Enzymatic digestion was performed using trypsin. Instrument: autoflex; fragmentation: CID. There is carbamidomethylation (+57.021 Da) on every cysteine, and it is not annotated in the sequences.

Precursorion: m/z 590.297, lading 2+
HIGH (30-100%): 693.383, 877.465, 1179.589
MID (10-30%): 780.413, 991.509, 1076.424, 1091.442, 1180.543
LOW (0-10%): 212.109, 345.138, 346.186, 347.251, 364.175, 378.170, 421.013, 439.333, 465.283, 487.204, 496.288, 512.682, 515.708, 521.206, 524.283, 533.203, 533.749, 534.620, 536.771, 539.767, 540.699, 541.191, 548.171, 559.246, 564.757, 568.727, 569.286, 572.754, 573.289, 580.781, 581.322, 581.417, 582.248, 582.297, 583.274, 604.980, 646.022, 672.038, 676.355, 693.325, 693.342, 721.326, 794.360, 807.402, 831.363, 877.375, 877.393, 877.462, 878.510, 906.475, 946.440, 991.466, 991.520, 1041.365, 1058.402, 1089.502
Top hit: TSNPSPHLNGR
Probability: 0.99
Alternatives: none
Mods: none
Bonds covered: 7 of 10
Neutral mass: 1178.579 Da
Termini: one end was not made by the enzyme
Order taken from the database: P6-H7, N9-R11
Fragment annotation: p = 1179.59, y8 = 877.47, y6 = 693.38, y9 = 991.51, y7 = 780.41, y3 = 346.19, y10^2 = 539.77, b7 = 721.33, y6-17 = 676.36